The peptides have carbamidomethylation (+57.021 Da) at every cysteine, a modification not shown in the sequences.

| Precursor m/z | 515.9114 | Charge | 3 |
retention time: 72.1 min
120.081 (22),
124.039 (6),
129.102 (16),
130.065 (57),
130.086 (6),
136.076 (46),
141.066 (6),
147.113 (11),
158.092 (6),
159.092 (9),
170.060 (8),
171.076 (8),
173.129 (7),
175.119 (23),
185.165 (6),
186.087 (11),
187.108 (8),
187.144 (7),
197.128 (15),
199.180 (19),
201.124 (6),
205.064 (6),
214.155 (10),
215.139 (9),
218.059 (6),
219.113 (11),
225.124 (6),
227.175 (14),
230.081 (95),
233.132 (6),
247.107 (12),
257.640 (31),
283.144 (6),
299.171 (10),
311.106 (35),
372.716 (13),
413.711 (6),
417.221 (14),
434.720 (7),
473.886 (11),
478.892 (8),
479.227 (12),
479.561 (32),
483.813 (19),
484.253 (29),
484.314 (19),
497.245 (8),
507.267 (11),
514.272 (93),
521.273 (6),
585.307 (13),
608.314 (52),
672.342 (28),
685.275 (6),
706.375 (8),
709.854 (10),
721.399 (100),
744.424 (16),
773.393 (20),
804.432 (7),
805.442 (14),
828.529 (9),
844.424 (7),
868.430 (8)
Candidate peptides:
1) QLGCGWATSAPGNAR - 0.99
Modified residues: only the fixed ones
Chemical formula: C64H100N22O21S
Calculated mass: 1544.7154 Da
Error: -2.0 ppm
Share of listed intensity explained: 25%
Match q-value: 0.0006
Observed mass: 1544.712 Da
Peak identities:
120.081 (22) "n/a",
124.039 (6) "n/a",
129.102 (16) "n/a",
130.065 (57) "n/a",
130.086 (6) "n/a",
136.076 (46) "n/a",
141.066 (6) "n/a",
147.113 (11) "n/a",
158.092 (6) "y1-NH3",
159.092 (9) "Imm-W",
170.060 (8) "n/a",
171.076 (8) "n/a",
173.129 (7) "n/a",
175.119 (23) "y1",
185.165 (6) "n/a",
186.087 (11) "n/a",
187.108 (8) "n/a",
187.144 (7) "n/a",
197.128 (15) "n/a",
199.180 (19) "n/a",
201.124 (6) "n/a",
205.064 (6) "n/a",
214.155 (10) "a2",
215.139 (9) "n/a",
218.059 (6) "n/a",
219.113 (11) "n/a",
225.124 (6) "b2-NH3",
227.175 (14) "n/a",
230.081 (95) "n/a",
233.132 (6) "n/a",
247.107 (12) "n/a",
257.640 (31) "y5 2+",
283.144 (6) "n/a",
299.171 (10) "b3",
311.106 (35) "n/a",
372.716 (13) "n/a",
413.711 (6) "y9-H2O 2+",
417.221 (14) "y4",
434.720 (7) "n/a",
473.886 (11) "n/a",
478.892 (8) "n/a",
479.227 (12) "n/a",
479.561 (32) "n/a",
483.813 (19) "n/a",
484.253 (29) "n/a",
484.314 (19) "n/a",
497.245 (8) "y5-NH3",
507.267 (11) "n/a",
514.272 (93) "y5",
521.273 (6) "n/a",
585.307 (13) "y6",
608.314 (52) "n/a",
672.342 (28) "y7",
685.275 (6) "b6-NH3",
706.375 (8) "n/a",
709.854 (10) "n/a",
721.399 (100) "n/a",
744.424 (16) "n/a",
773.393 (20) "y8",
804.432 (7) "n/a",
805.442 (14) "n/a",
828.529 (9) "n/a",
844.424 (7) "y9",
868.430 (8) "n/a"

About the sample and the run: Protease: trypsin. Setup: Orbitrap Fusion, HCD.